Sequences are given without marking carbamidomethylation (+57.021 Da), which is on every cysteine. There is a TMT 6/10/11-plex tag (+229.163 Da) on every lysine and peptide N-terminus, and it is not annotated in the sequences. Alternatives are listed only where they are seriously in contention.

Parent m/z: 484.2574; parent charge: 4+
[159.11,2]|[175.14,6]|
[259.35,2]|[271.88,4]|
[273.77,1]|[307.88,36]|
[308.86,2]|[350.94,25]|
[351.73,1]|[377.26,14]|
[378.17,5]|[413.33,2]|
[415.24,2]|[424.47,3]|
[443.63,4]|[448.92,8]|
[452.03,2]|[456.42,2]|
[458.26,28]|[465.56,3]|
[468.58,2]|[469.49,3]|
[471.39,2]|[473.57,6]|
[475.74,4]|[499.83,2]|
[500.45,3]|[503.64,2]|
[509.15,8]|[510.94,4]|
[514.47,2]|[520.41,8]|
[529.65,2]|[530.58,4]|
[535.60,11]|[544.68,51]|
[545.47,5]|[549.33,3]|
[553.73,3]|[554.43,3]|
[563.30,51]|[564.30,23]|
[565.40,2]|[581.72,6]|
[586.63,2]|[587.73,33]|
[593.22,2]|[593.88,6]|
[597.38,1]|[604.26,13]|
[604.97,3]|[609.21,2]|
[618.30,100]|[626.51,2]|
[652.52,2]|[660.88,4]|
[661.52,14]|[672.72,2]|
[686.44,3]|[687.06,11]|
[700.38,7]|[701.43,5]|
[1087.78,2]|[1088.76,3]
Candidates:
  RLDLTTSAFHWSDR, probability 99%
Molecular formula: C83[13C]4H133N24[15N]O25 | Mass error: -0.2 ppm | Protein: Protein FAM98C (FAM98C, Q17RN3) | Protein positions: 235-248 | Observed mass: 1933.000 Da | Order taken from the database: R1-D3, S7-A8, S12-D13
Labelled peaks:
[159.11,2] = n/a|[175.14,6] = y1|
[259.35,2] = n/a|[271.88,4] = n/a|
[273.77,1] = n/a|[307.88,36] = b3²⁺|
[308.86,2] = n/a|[350.94,25] = y5²⁺|
[351.73,1] = n/a|[377.26,14] = y3|
[378.17,5] = y3 13C|[413.33,2] = n/a|
[415.24,2] = n/a|[424.47,3] = y6²⁺|
[443.63,4] = n/a|[448.92,8] = n/a|
[452.03,2] = n/a|[456.42,2] = n/a|
[458.26,28] = b10³⁺|[465.56,3] = b6²⁺|
[468.58,2] = n/a|[469.49,3] = n/a|
[471.39,2] = n/a|[473.57,6] = n/a|
[475.74,4] = n/a|[499.83,2] = n/a|
[500.45,3] = n/a|[503.64,2] = n/a|
[509.15,8] = n/a|[510.94,4] = n/a|
[514.47,2] = n/a|[520.41,8] = b11³⁺|
[529.65,2] = n/a|[530.58,4] = n/a|
[535.60,11] = b8-H2O²⁺|[544.68,51] = b8²⁺|
[545.47,5] = n/a|[549.33,3] = n/a|
[553.73,3] = y9²⁺|[554.43,3] = n/a|
[563.30,51] = y4|[564.30,23] = y4 13C|
[565.40,2] = n/a|[581.72,6] = n/a|
[586.63,2] = n/a|[587.73,33] = b13³⁺|
[593.22,2] = n/a|[593.88,6] = n/a|
[597.38,1] = n/a|[604.26,13] = y10²⁺|
[604.97,3] = n/a|[609.21,2] = n/a|
[618.30,100] = b9²⁺|[626.51,2] = n/a|
[652.52,2] = n/a|[660.88,4] = y11²⁺|
[661.52,14] = n/a|[672.72,2] = n/a|
[686.44,3] = b10²⁺|[687.06,11] = n/a|
[700.38,7] = y5|[701.43,5] = n/a|
[1087.78,2] = b8|[1088.76,3] = n/a

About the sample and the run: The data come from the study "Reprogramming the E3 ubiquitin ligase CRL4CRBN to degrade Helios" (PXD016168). The sample analysed here came from Homo sapiens. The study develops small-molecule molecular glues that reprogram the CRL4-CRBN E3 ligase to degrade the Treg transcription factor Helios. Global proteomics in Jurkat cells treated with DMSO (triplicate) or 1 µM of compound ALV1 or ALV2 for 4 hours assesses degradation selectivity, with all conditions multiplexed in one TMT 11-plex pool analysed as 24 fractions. Experimental condition: run type: fraction series; strain: Jurkat; material: cells; health: T-cell acute lymphoblastic leukemia cell line; time: 4 hours; tmt channels: vehicle (DMSO) x3, ALV1 1 µM, ALV2 1 µM; fraction: 18. Digestion protease: trypsin. Acquired on Orbitrap Fusion Lumos with CID. Fragments were measured at unit resolution, so match them within 0.5 m/z.